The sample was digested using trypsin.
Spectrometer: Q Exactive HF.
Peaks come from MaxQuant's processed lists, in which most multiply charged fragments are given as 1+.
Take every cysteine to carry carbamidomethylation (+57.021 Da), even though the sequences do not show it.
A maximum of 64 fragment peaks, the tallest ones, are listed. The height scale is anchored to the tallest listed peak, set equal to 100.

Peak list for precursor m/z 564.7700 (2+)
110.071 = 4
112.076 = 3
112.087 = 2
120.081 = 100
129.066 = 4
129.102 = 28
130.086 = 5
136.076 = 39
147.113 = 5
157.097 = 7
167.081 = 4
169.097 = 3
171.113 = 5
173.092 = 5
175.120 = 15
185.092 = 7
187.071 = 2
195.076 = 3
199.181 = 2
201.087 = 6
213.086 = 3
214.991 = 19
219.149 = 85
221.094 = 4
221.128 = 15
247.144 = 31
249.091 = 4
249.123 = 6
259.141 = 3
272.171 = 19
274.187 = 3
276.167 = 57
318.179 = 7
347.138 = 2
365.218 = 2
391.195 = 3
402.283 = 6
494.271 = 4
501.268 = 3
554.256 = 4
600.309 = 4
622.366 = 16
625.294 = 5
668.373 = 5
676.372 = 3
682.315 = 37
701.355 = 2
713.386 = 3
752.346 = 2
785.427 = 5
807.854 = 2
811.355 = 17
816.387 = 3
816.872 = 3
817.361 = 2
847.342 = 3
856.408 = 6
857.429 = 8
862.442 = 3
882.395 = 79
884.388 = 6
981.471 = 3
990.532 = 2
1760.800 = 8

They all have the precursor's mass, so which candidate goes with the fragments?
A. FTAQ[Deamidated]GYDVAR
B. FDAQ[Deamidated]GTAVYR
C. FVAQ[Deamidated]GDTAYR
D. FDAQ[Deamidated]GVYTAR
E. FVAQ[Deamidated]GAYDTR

Final answer: E, FVAQ[Deamidated]GAYDTR.

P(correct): 0.99
Peak identities:
| m/z | ion |
|---|---|
| 112.087 | imm. R-NH3 |
| 120.081 | imm. F |
| 129.066 | internal GA |
| 136.076 | imm. Y |
| 171.113 | internal VA |
| 173.092 | internal AQ[Deamidated]-CO |
| 175.120 | y(1) |
| 187.071 | internal Q[Deamidated]G |
| 201.087 | internal AQ[Deamidated] |
| 219.149 | a(2) |
| 247.144 | b(2) |
| 259.141 | y(2)-NH3 |
| 276.167 | y(2) |
| 318.179 | b(3) |
| 391.195 | y(3) |
| 554.256 | y(4) |
| 625.294 | y(5) |
| 682.315 | y(6) |
| 811.355 | y(7) |
| 882.395 | y(8) |
| 981.471 | y(9) |